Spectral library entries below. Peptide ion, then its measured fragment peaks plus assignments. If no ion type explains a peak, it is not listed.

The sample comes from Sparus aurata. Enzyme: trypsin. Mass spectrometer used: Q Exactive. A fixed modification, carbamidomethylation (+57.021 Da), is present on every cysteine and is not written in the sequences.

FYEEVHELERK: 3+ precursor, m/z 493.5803
102.055: 10 immonium E
110.071: 18 immonium H
120.080: 100 immonium F
129.101: 21 y1-H2O
130.085: 9 y1-NH3
136.075: 51 immonium Y
147.112: 16 y1
215.137: 5 EL-CO internal
231.096: 3 EE-CO internal
237.133: 3 VH internal
243.132: 5 EL internal
259.091: 6 EE internal
265.116: 6 YE-CO internal
283.142: 23 a2
293.111: 7 YE internal
303.212: 5 y2
311.136: 3 b2
406.222: 15 y6++
422.152: 6 YEE internal
455.756: 6 y7++
520.277: 5 y8++
545.337: 8 y4
575.792: 11 y9-H2O++
584.797: 13 y9++
666.328: 16 y10++
674.378: 14 y5
811.435: 15 y6
910.505: 3 y7
1039.544: 3 y8
Certainty: confident

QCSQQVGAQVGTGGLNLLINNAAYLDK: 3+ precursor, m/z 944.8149
200.139: 16 QV-CO internal
216.097: 13 SQ internal
228.133: 27 QV internal
257.123: 29 QQ internal
262.139: 37 y2
272.069: 18 b2-NH3
285.155: 9 QVG internal
289.095: 19 b2
300.129: 11 NNA internal
341.217: 14 LNL internal
342.175: 9 INN internal
356.191: 19 QQV internal
371.166: 13 NNAA internal
375.222: 32 y3
376.127: 14 b3
455.260: 12 LINN internal
486.174: 9 b4-H2O
487.157: 13 b4-NH3
504.185: 25 b4
538.286: 45 y4
609.322: 28 y5
614.232: 11 b5-H2O
615.216: 32 b5-NH3
632.243: 23 b5
680.358: 21 y6
713.300: 18 b6-H2O
714.283: 37 b6-NH3
731.311: 40 b6
771.306: 11 b7-NH3
788.331: 15 b7
794.401: 24 y7
842.341: 13 b8-NH3
859.369: 22 b8
891.410: 9 y8-NH3
908.444: 87 y8
987.428: 26 b9
1021.528: 100 y9
1069.472: 16 b10-NH3
1086.494: 22 b10
1134.612: 73 y10
1247.696: 28 y11
1361.739: 32 y12
1531.839: 11 y14
1588.867: 11 y15
1589.872: 11 y15 M+1
1746.933: 14 y17
Certainty: confident

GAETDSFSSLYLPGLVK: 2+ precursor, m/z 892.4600
129.066: 13 b2
129.102: 9 y1-H2O
130.086: 7 y1-NH3
136.075: 9 immonium Y
147.112: 10 y1
246.181: 11 y2
268.164: 17 LPG internal
286.102: 8 TDS-H2O internal
304.114: 7 TDS internal
341.145: 8 b4-H2O
359.154: 7 b4
367.233: 16 PGLV internal
513.339: 100 y5
626.423: 27 y6
789.484: 18 y7
902.573: 12 y8
989.599: 13 y9
1076.633: 34 y10
1223.699: 8 y11
1310.735: 12 y12
Certainty: confident

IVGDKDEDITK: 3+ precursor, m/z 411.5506
86.097: 100 immonium L/I
88.040: 2 immonium D
102.055: 6 immonium E
129.102: 38 y1-H2O
130.086: 13 y1-NH3
147.113: 17 y1
157.097: 2 VG internal
185.165: 24 a2
197.128: 15 IT-H2O internal
213.159: 4 b2
215.139: 15 IT internal
230.150: 4 y2-H2O
244.129: 2 DK internal
248.160: 14 y2
360.103: 4 DED internal
361.244: 5 y3
416.178: 2 GDKD internal
416.210: 2 y7-NH3++
424.721: 3 y7++
482.235: 3 y8++
501.741: 3 y9-H2O++
510.745: 15 y9++
560.279: 8 y10++
605.313: 5 y5
720.339: 12 y6
848.437: 2 y7
872.397: 2 b8
1020.482: 2 y9
Certainty: confident